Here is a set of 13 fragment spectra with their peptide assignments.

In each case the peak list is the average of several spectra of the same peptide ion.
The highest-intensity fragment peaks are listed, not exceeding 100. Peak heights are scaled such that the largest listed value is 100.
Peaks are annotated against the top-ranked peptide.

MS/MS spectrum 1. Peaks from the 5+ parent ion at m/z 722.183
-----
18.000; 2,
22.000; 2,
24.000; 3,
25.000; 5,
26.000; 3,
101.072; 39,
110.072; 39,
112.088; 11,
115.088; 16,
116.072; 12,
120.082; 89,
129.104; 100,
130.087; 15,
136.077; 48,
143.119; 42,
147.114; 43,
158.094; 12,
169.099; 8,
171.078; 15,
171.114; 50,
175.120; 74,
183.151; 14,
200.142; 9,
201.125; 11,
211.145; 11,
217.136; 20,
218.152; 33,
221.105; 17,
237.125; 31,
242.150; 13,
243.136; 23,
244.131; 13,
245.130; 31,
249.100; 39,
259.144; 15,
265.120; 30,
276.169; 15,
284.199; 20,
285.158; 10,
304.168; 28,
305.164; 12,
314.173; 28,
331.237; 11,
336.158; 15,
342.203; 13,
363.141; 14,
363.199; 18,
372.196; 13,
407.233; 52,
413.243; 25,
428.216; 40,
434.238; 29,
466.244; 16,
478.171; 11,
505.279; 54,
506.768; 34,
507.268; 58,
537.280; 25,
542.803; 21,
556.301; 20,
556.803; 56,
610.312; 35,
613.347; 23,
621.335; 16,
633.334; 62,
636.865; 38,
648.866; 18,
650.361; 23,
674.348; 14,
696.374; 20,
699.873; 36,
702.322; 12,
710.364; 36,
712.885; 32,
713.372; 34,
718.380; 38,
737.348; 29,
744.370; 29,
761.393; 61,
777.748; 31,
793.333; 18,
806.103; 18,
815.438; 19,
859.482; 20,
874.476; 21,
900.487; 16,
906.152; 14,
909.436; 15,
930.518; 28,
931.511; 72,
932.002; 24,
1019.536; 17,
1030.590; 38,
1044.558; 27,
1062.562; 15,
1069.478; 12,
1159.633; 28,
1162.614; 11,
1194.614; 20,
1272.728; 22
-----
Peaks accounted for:
175.12 → y1
276.17 → y2
363.20 → y3
434.24 → y4
505.28 → y5
633.33 → y6
761.39 → y7
874.48 → y8
1062.56 → y10
610.31 → b10^2+
674.35 → b11^2+
931.51 → b16^2+
621.34 → b16^3+
696.37 → b19^3+
777.75 → b21^3+
815.44 → b22^3+
158.09 → y1-NH3
259.14 → y2-NH3
244.13 → y5-H2O^2+
744.37 → y7-NH3
372.20 → y7-H2O^2+
1044.56 → y10-H2O
342.20 → int(VLE)
101.07 → imm. Q
112.09 → imm. R-NH3
120.08 → imm. F
136.08 → imm. Y
932.00 → b16^2+ isotope
Matches: {"ARYSVLEREDKPTTSKPGAPFITSTLQQAASTR": "fairly confident"}

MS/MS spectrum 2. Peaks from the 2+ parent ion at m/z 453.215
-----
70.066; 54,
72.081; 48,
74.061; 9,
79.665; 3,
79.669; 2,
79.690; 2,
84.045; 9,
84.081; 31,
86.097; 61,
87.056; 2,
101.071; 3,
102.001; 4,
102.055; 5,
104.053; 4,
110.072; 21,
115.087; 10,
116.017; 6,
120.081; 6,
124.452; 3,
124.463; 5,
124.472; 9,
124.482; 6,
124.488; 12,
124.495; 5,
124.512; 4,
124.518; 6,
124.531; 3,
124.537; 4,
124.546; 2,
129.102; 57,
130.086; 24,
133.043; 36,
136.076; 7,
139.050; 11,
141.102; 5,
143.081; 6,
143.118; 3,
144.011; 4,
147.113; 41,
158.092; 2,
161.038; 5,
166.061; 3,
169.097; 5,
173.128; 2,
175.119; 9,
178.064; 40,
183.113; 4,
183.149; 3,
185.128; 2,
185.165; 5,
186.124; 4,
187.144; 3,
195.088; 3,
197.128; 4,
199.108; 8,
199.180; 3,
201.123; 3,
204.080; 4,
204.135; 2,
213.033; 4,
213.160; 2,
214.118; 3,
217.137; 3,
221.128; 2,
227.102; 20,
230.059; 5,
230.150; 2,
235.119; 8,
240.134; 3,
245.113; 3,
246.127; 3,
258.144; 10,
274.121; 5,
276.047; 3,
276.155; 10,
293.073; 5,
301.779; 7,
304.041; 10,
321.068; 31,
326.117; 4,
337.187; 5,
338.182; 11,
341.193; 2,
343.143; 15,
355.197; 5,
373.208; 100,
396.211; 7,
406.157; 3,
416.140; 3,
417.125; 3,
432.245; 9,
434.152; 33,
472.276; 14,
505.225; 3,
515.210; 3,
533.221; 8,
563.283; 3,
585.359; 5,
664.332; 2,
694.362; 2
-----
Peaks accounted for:
147.11 → y1
276.16 → y2
373.21 → y3
472.28 → y4
585.36 → y5
321.07 → b2
434.15 → b3
533.22 → b4
129.10 → y1-H2O
130.09 → y1-NH3
258.14 → y2-H2O
355.20 → y3-H2O
416.14 → b3-H2O
515.21 → b4-H2O
133.04 → a1
293.07 → a2
406.16 → a3
505.23 → a4
185.17 → int(LV-CO)
197.13 → int(VP)
199.11 → int(PE-CO)
213.16 → int(LV)
227.10 → int(PE)
246.13 → int(C[Carbamidomethyl]L-CO)
274.12 → int(C[Carbamidomethyl]L)
70.07 → imm. P
72.08 → imm. V
84.05 → imm. E-H2O
84.08 → imm. K-NH3
86.10 → imm. L/I
102.06 → imm. E
Matches: {"C[Carbamidomethyl]C[Carbamidomethyl]LVPEK": "confident"}

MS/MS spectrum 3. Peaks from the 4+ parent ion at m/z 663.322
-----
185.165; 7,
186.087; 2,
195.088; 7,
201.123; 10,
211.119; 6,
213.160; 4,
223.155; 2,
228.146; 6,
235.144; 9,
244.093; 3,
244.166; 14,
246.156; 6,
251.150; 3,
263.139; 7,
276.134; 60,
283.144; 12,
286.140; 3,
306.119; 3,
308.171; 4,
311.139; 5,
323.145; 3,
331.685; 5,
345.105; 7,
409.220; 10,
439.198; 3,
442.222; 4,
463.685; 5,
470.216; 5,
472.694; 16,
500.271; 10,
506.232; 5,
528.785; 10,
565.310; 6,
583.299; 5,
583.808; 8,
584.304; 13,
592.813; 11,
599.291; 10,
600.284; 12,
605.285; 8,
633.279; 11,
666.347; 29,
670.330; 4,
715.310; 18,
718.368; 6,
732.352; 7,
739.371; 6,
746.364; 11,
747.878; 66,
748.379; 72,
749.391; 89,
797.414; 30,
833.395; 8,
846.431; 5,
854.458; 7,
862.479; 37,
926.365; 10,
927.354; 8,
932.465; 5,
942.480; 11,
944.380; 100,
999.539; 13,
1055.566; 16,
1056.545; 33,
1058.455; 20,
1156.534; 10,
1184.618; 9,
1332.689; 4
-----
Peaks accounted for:
246.16 → y2
409.22 → y3
565.31 → y5
331.69 → y6^2+
749.39 → y7
862.48 → y8
999.54 → y9
500.27 → y9^2+
528.79 → y10^2+
1184.62 → y11
592.81 → y11^2+
666.35 → y12^2+
747.88 → y13^2+
797.41 → y14^2+
228.15 → b2
715.31 → b6
944.38 → b9
472.69 → b9^2+
1156.53 → b11
583.81 → y11-H2O^2+
584.30 → y11-NH3^2+
739.37 → y13-NH3^2+
211.12 → b2-NH3
926.37 → b9-H2O
927.35 → b9-NH3
463.69 → b9-H2O^2+
185.17 → int(LV-CO)
186.09 → int(QG)
195.09 → int(GH)
201.12 → int(IS)
213.16 → int(LV)
223.16 → int(HI-CO)
235.14 → int(VY-CO)
244.09 → int(QD)
251.15 → int(HI)
263.14 → int(VY)
276.13 → int(FQ)
283.14 → int(YF-CO)
286.14 → int(GDL)
308.17 → int(GHI)
311.14 → int(YF)
323.15 → int(QGH)
345.11 → int(DGGD)
439.20 → int(YFQ)
470.22 → int(FQGH)
748.38 → y13^2+ isotope
Matches: {"ARN[Deamidated]EQDGGDLVYFQGHISPGVYAR": "confident"}

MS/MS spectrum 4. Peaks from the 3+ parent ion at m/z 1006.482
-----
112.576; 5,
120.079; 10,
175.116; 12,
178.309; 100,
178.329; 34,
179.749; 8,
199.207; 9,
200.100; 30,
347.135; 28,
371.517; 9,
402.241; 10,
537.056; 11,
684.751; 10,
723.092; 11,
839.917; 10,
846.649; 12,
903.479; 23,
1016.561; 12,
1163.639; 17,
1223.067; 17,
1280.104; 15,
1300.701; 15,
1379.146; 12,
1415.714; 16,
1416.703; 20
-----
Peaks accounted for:
175.12 → y1
402.24 → y3
903.48 → y8
1016.56 → y9
1163.64 → y10
1415.71 → y12
200.10 → b2
347.14 → b3
120.08 → imm. F
1416.70 → y12 isotope
Matches: {"AQM[Oxidation]INSYDNSVTYVDHFISSVIDQVR": "fairly confident"}

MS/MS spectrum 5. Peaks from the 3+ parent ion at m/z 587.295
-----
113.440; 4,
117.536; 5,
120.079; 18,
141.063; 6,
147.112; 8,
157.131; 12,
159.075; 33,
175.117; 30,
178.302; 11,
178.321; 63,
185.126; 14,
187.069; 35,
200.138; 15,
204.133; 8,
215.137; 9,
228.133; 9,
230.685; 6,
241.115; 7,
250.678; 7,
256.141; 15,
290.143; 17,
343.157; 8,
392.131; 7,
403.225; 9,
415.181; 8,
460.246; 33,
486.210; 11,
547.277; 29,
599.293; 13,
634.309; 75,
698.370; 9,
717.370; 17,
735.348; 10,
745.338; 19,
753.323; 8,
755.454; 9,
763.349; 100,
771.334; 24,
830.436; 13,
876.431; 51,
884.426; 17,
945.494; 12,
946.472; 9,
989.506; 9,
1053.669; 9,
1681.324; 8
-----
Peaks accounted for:
175.12 → y1
290.14 → y2
403.23 → y3
460.25 → y4
547.28 → y5
634.31 → y6
763.35 → y7
876.43 → y8
989.51 → y9
187.07 → b2
343.16 → b4
884.43 → b9
745.34 → y7-H2O
159.08 → a2
157.13 → int(AL-CO)
185.13 → int(AL)
228.13 → int(AVG)
415.18 → int(GELD)
Matches: {"DAVGELDALIESSGIDR": "confident"}

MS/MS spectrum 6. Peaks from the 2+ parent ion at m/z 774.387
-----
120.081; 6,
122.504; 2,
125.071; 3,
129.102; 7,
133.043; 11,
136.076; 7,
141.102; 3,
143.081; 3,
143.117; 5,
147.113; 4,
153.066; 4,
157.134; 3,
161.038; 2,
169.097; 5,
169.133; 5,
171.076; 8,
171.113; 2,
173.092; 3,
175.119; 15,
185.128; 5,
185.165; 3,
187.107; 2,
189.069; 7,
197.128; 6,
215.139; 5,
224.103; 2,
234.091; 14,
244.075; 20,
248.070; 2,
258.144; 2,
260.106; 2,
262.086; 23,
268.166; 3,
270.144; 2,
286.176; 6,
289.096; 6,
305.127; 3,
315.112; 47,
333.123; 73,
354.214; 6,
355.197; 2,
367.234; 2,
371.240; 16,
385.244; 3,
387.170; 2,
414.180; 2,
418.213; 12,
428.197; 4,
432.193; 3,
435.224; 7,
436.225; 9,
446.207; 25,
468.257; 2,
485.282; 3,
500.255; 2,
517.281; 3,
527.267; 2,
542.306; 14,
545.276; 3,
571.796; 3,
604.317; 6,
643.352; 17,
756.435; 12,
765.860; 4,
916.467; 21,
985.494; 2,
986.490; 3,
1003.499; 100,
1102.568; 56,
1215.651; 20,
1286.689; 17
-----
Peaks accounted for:
175.12 → y1
371.24 → y3
485.28 → y4
542.31 → y5
643.35 → y6
756.44 → y7
916.47 → y8
1003.50 → y9
1102.57 → y10
1215.65 → y11
1286.69 → y12
262.09 → b2
333.12 → b3
446.21 → b4
545.28 → b5
354.21 → y3-NH3
468.26 → y4-NH3
985.49 → y9-H2O
244.08 → b2-H2O
315.11 → b3-H2O
428.20 → b4-H2O
527.27 → b5-H2O
133.04 → a1
234.09 → a2
305.13 → a3
418.21 → a4
517.28 → a5
157.13 → int(AL-CO)
169.10 → int(VS-H2O)
169.13 → int(PV-CO)
173.09 → int(TA)
185.13 → int(AL)
187.11 → int(VS)
197.13 → int(PV)
215.14 → int(LT)
248.07 → int(SC[Carbamidomethyl])
268.17 → int(TAL-H2O)
286.18 → int(TAL)
385.24 → int(TALV)
432.19 → int(C[Carbamidomethyl]LTG)
Matches: {"C[Carbamidomethyl]TALVSC[Carbamidomethyl]LTGNPVR": "confident"}

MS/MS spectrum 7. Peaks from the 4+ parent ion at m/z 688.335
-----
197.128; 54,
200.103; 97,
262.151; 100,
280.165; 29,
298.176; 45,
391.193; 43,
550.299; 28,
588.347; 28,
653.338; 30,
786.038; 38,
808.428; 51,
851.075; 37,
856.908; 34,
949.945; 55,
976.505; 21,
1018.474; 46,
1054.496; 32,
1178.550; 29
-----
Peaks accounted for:
262.15 → y2
391.19 → y3
856.91 → y14^2+
949.95 → y15^2+
1018.47 → y16^2+
851.08 → y21^3+
200.10 → b2
197.13 → int(PV)
280.17 → int(PVT-H2O)
298.18 → int(PVT)
653.34 → int(PVTFAH)
Matches: {"AQPVTFAHWC[Carbamidomethyl]LAYVEMLARDESR": "fairly confident"}

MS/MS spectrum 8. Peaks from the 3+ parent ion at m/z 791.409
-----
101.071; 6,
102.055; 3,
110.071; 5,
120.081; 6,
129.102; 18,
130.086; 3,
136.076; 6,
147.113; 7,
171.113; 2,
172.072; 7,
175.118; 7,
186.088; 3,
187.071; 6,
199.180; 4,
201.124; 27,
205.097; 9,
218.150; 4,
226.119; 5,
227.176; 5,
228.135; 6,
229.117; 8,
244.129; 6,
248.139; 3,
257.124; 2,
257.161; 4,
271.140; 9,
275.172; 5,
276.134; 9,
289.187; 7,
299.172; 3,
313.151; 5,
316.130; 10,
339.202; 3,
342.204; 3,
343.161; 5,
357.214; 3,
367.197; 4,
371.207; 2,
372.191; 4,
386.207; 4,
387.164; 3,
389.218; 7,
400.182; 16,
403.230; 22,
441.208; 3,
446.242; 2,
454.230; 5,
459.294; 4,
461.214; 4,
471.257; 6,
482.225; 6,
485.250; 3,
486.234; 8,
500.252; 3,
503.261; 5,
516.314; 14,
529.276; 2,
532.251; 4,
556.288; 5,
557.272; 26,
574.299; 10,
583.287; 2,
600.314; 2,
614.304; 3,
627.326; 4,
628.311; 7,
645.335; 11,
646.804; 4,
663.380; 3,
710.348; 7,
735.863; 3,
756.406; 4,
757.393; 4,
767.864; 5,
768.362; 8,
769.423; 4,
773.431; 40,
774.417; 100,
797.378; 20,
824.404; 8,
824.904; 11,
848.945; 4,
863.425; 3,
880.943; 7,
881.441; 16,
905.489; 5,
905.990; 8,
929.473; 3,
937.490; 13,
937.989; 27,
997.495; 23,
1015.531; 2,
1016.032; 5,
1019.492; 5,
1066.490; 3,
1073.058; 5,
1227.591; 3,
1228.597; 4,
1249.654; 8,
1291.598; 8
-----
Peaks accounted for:
147.11 → y1
275.17 → y2
459.29 → y4
1066.49 → y10
1291.60 → y12
710.35 → y13^2+
767.86 → y14^2+
824.40 → y15^2+
880.94 → y16^2+
937.49 → y17^2+
1015.53 → y19^2+
229.12 → b2
343.16 → b3
400.18 → b4
129.10 → y1-H2O
130.09 → y1-NH3
257.16 → y2-H2O
757.39 → y7-H2O
1227.59 → y12-CH4SO
735.86 → y14-CH4SO^2+
848.95 → y16-CH4SO^2+
905.49 → y17-CH4SO^2+
482.23 → b5-NH3
201.12 → a2
372.19 → a4
271.14 → int(NGV)
342.20 → int(LLD)
357.21 → int(LDK)
101.07 → imm. Q
768.36 → y14^2+ isotope
824.90 → y15^2+ isotope
905.99 → y17-CH4SO^2+ isotope
937.99 → y17^2+ isotope
1228.60 → y12-CH4SO isotope
Matches: {"DINGVLLLDKPQGM[Oxidation]SSNDALQK": "confident"}

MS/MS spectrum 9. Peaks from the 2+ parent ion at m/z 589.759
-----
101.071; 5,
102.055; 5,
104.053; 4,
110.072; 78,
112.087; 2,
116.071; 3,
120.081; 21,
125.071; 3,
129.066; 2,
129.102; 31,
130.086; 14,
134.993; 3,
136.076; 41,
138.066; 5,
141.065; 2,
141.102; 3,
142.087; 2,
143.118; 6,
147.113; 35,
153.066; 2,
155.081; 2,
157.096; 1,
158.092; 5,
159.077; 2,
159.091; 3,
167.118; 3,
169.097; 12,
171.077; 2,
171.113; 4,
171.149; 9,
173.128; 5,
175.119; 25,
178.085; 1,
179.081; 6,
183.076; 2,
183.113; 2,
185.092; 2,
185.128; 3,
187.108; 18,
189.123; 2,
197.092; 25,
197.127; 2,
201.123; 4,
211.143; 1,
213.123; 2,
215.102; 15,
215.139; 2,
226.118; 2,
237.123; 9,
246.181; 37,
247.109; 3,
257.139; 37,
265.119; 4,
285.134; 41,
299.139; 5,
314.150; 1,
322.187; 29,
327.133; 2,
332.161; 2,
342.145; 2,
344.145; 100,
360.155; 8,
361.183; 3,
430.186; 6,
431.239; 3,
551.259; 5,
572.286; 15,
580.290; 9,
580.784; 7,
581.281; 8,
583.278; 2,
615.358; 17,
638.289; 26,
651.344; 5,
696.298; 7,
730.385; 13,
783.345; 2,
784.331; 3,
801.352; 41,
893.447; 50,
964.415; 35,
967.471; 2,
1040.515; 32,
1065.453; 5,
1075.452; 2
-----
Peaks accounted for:
175.12 → y1
322.19 → y2
551.26 → y4
638.29 → y5
801.35 → y6
964.42 → y7
1065.45 → y8
215.10 → b2
158.09 → y1-NH3
783.35 → y6-H2O
784.33 → y6-NH3
197.09 → b2-H2O
360.16 → b3-H2O
187.11 → a2
112.09 → imm. R-NH3
120.08 → imm. F
136.08 → imm. Y
Matches: {"[Acetyl]-ATYYSNDFR": "confident"}

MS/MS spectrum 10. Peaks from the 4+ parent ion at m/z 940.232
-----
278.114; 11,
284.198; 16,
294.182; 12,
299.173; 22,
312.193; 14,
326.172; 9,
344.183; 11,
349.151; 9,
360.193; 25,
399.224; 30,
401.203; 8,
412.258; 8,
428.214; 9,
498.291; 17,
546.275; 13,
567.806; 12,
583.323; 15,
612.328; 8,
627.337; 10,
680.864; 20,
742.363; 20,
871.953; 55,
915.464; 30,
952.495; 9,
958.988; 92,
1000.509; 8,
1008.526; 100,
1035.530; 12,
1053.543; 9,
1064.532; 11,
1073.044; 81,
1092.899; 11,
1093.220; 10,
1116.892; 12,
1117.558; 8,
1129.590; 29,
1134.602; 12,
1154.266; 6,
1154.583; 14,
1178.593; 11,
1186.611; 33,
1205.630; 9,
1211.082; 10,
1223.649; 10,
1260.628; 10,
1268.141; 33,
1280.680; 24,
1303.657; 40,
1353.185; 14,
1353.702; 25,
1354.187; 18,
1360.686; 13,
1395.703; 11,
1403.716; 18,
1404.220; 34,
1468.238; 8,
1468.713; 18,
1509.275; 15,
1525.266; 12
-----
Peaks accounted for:
546.28 → y4
1360.69 → y11
680.86 → y11^2+
871.95 → y15^2+
915.46 → y16^2+
958.99 → y17^2+
1008.53 → y18^2+
1073.04 → y19^2+
1129.59 → y20^2+
1186.61 → y21^2+
1268.14 → y22^2+
1303.66 → y23^2+
1353.19 → y24^2+
1403.72 → y25^2+
284.20 → b3
399.22 → b4
498.29 → b5
627.34 → b6
742.36 → b7
952.50 → b9
1053.54 → b10
1223.65 → b12
1064.53 → y19-NH3^2+
1035.53 → b10-H2O
1134.60 → b11-H2O
1205.63 → b12-H2O
278.11 → int(YN)
294.18 → int(PIT-H2O)
312.19 → int(PIT)
326.17 → int(DPI)
349.15 → int(AYN)
1353.70 → y24^2+ isotope
1354.19 → y24^2+ 2nd isotope
1404.22 → y25^2+ isotope
Matches: {"AVLDVEDPITVAYNLEVSSPGLDRPLFTAEHYAR": "confident"}

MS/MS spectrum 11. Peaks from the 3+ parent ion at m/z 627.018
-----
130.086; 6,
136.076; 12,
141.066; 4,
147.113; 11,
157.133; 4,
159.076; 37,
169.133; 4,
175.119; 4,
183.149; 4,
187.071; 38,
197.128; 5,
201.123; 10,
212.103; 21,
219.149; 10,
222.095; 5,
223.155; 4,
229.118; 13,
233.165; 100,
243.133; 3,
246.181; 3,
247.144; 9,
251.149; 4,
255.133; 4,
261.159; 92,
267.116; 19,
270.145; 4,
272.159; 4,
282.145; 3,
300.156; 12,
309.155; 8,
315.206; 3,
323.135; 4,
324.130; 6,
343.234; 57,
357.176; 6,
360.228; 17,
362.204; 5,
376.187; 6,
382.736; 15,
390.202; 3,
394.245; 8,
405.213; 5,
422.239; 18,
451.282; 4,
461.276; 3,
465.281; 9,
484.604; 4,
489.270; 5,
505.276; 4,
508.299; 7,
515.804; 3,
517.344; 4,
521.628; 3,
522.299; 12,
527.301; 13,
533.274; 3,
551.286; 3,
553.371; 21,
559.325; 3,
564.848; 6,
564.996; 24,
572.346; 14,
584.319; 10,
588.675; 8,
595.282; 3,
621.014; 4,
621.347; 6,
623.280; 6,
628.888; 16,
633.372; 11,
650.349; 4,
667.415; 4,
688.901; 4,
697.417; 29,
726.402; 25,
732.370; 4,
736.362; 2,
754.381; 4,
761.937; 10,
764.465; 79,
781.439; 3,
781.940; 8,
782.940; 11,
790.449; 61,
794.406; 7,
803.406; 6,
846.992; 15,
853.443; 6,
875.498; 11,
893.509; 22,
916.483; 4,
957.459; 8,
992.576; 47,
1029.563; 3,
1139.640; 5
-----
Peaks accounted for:
147.11 → y1
517.34 → y4
451.28 → y7^2+
515.80 → y8^2+
572.35 → y9^2+
628.89 → y10^2+
697.42 → y11^2+
761.94 → y12^2+
790.45 → y13^2+
527.30 → y13^3+
846.99 → y14^2+
565.00 → y14^3+
588.68 → y15^3+
187.07 → b2
300.16 → b3
357.18 → b4
623.28 → b6
736.36 → b7
130.09 → y1-NH3
688.90 → y11-NH3^2+
781.44 → y13-H2O^2+
781.94 → y13-NH3^2+
282.15 → b3-H2O
159.08 → a2
272.16 → a3
595.28 → a6
621.01 → precursor-H2O^3+
621.35 → precursor-NH3^3+
324.13 → int(GEH)
Matches: {"DALGEHILERVETIRK": "confident"}

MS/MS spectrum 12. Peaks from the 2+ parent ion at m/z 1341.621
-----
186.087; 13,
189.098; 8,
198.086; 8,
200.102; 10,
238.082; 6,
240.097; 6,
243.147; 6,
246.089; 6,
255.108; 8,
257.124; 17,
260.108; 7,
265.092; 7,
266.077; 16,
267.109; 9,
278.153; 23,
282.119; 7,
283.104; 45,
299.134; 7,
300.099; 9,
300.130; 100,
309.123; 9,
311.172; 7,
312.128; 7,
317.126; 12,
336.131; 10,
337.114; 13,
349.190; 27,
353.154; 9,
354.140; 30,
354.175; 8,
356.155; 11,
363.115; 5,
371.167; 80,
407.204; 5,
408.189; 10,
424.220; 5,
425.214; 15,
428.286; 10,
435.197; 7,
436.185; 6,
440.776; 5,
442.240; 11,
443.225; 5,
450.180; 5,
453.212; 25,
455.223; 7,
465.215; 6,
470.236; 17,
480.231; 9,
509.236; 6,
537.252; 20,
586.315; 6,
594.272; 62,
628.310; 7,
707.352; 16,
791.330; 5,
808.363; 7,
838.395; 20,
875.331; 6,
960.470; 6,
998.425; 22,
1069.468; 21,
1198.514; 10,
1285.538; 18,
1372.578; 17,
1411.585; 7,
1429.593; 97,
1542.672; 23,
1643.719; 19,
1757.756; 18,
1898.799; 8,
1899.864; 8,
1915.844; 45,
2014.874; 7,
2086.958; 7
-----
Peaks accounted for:
278.15 → y2
349.19 → y3
480.23 → y4
537.25 → y5
594.27 → y6
707.35 → y7
838.40 → y8
998.43 → y9
1069.47 → y10
1198.51 → y11
1285.54 → y12
1372.58 → y13
1429.59 → y14
1542.67 → y15
1643.72 → y16
1757.76 → y17
1915.84 → y19
2014.87 → y20
1411.59 → y14-H2O
1898.80 → y19-NH3
186.09 → int(GQ)
200.10 → int(QA)
246.09 → int(GGM)
257.12 → int(GQA)
260.11 → int(GMA)
317.13 → int(GGMA)
363.12 → int(AC[Carbamidomethyl]M)
Matches: {"APKN[Deamidated]GQAVGTNTIGSSEAC[Carbamidomethyl]MLGGMAMK": "confident"}

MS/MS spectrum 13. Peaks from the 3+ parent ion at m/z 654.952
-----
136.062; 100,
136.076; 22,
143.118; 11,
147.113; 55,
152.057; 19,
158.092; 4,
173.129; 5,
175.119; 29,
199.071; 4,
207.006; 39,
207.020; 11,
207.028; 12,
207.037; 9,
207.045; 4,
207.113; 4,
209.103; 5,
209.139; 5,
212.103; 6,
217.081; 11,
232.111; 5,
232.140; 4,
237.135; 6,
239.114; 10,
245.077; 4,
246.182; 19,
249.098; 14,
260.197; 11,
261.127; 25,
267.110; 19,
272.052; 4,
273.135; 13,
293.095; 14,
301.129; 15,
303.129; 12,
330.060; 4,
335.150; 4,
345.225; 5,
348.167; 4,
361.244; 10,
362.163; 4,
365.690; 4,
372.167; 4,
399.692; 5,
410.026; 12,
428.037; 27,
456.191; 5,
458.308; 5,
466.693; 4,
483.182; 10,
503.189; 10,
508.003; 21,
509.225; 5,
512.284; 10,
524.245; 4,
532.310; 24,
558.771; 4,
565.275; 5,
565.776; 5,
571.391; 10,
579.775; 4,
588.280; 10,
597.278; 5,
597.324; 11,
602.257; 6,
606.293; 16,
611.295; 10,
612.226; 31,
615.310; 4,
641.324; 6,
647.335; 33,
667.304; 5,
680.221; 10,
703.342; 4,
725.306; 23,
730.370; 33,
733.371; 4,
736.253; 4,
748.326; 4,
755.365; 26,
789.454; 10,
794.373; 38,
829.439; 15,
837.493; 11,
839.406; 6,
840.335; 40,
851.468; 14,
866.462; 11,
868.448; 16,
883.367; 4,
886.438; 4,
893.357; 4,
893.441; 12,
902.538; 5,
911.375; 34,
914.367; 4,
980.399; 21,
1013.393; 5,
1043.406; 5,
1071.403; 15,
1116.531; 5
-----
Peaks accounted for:
147.11 → y1
260.20 → y2
361.24 → y3
245.08 → b2
483.18 → b4
612.23 → b5
725.31 → b6
840.34 → b7
911.38 → b8
456.19 → b8^2+
1071.40 → b9
667.30 → y12-H2O^2+
893.36 → b8-H2O
217.08 → a2
883.37 → a8
1043.41 → a9
Matches: {"DETHELDAC[Carbamidomethyl]LMDGN[Deamidated]TLK": "confident"}

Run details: Biological source: Escherichia coli. Note that fragmentation was by HCD.